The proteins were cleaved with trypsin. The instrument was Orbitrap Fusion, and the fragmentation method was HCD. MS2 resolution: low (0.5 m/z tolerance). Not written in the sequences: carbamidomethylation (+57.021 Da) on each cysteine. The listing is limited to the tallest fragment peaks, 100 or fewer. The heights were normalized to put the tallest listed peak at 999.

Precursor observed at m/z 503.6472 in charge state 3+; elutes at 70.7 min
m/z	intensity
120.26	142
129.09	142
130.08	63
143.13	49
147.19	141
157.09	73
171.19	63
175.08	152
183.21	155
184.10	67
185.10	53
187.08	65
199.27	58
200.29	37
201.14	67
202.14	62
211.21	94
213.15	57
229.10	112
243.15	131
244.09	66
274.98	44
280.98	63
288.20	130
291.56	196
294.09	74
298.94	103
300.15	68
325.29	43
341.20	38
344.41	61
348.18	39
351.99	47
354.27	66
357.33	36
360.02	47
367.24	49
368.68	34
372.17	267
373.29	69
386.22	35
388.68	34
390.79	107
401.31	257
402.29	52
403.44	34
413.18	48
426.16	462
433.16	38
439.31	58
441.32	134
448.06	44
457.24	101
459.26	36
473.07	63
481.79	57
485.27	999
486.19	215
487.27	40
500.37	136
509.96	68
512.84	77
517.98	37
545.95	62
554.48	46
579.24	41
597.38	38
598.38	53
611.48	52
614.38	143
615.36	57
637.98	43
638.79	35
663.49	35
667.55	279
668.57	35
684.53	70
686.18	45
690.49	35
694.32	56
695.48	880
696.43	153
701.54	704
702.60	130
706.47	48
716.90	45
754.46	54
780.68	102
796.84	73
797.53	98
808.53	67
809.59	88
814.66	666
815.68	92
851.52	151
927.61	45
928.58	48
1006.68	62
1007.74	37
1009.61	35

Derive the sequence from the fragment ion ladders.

A precursor at m/z 503.6472 with charge 3+ means a neutral mass of 1507.920 Da.

y series read C-terminus first; origin at water plus a proton (19.018):
y1 175.08: +156.06 = R
y2 288.20: +113.12 = L/I
y3 401.31: +113.11 = L/I
y4 500.37: +99.06 = V
y5 614.38: +114.01 = N
y6 701.54: +87.16 = S
y7 814.66: +113.12 = L/I
y8 927.61: +112.95 = L/I
Between the last y ion and the whole peptide (MH+): 581.32 = a stretch that the mass alone does not identify

The b series is read from the N-terminus and starts from a proton (1.007):
b(n) 372.17: +371.16 = a stretch that the mass alone does not identify
b(n) 485.27: +113.10 = L/I
b(n) 695.48: +210.21 = possibly L/I + P
b(n) 808.53: +113.05 = L/I
b(n) 1009.61: +201.08 = possibly N + S

Between the cleavages of b 485.27 and y 927.61, by the precursor mass: 97.05 = P

Sequence with mass gaps: {371.16}LPLLSNVLLR. L = Leu or Ile.

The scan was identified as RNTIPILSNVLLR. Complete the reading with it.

Gap 371.16 -> RNT (371.192)
Total: 1507.920 Da calculated, 1507.920 Da from the precursor.

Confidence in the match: very high, 99%
Fragment matches: b(4) = 485.27; b(6) = 695.48; y(6) = 701.54; y(7) = 814.66; b(3) = 372.17; y(3) = 401.31; b(4) isotope = 486.19; b(6) isotope = 696.43; y(1) = 175.08; y(5) = 614.38; a(1) = 129.09; y(4) = 500.37; a(2) or b(4)++ = 243.15; y(2) = 288.20; y(6) isotope = 702.60; y(7)-NH3 = 797.53; y(7) isotope = 815.68; y(9)++ = 512.84; y(1)-H2O = 157.09; b(3) isotope = 373.29; b(7) = 808.53; y(5) isotope = 615.36; y(3) isotope = 402.29; y(8) = 927.61; b(6)++ = 348.18; y(5)-NH3 = 597.38; b(9) = 1009.61